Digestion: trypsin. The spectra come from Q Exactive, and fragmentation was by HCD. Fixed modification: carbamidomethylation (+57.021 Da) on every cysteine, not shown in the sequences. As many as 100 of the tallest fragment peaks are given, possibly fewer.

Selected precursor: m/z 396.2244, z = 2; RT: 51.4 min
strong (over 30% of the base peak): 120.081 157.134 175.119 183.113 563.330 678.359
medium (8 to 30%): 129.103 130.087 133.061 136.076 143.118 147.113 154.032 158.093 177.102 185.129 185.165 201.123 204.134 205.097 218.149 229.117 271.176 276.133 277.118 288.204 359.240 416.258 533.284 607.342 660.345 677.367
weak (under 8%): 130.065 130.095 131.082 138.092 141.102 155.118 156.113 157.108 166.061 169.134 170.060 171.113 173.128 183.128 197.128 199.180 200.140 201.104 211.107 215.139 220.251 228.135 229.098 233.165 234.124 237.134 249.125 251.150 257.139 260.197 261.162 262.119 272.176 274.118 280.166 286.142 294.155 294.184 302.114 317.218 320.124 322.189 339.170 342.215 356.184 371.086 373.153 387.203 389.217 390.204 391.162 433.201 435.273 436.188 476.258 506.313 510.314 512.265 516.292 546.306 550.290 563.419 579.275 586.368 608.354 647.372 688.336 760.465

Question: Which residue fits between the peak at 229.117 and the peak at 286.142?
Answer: The gap comes to 57.025. The residue that fits is glycine (G), residue mass 57.021.

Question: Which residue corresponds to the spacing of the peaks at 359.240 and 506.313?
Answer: It works out to 147.073, which fits phenylalanine (F) (residue mass 147.068).

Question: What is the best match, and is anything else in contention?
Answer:
#1 LN[Deamidated]GFALR (prob. 99%)

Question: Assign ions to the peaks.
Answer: 120.081: immonium F; 157.108: y1-H2O+; 157.134: AL-CO internal; 158.093: y1-NH3+; 175.119: y1+; 177.102: GF-CO internal; 185.129: AL internal; 201.123: a2+; 205.097: GF internal; 211.107: b2-H2O+; 229.117: b2+; 271.176: y2-NH3+; 276.133: GFA internal; 286.142: b3+; 288.204: y2+; 320.124: N[Deamidated]GF internal; 342.215: y3-NH3+; 359.240: y3+; 389.217: GFAL internal; 391.162: N[Deamidated]GFA internal; 433.201: b4+; 506.313: y4+; 546.306: y5-NH3+; 563.330: y5+; 678.359: y6+

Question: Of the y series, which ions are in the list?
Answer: y1, y2, y3, y4, y5 and y6.

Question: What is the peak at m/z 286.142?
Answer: The ion b3+ accounts for m/z 286.142: the first 3 residues (LNG), charge 1+.

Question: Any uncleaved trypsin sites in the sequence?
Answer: Zero.

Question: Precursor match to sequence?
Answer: Compared with the calculated m/z (396.2241), the error amounts to +0.6 ppm.